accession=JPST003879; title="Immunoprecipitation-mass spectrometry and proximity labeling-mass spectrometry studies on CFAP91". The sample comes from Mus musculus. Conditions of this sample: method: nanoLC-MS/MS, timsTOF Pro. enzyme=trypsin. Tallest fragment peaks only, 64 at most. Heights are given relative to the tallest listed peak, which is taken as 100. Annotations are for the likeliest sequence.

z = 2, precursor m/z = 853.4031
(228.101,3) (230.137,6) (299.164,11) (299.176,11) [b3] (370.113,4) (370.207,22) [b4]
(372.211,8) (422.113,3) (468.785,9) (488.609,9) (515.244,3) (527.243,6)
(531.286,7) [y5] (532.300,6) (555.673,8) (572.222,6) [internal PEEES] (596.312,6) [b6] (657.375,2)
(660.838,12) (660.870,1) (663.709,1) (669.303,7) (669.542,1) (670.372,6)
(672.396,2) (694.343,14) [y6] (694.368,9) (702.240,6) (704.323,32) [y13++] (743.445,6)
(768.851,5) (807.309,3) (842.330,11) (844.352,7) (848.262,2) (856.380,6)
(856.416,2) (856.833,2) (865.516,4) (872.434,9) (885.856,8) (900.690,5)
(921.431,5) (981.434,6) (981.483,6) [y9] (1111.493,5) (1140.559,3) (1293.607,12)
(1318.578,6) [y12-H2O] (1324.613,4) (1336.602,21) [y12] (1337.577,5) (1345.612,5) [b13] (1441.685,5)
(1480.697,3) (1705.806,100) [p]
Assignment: (cam)-LGAAPEEESAYVAGER
Reliability: 40%
Neutral mass: 1704.792 Da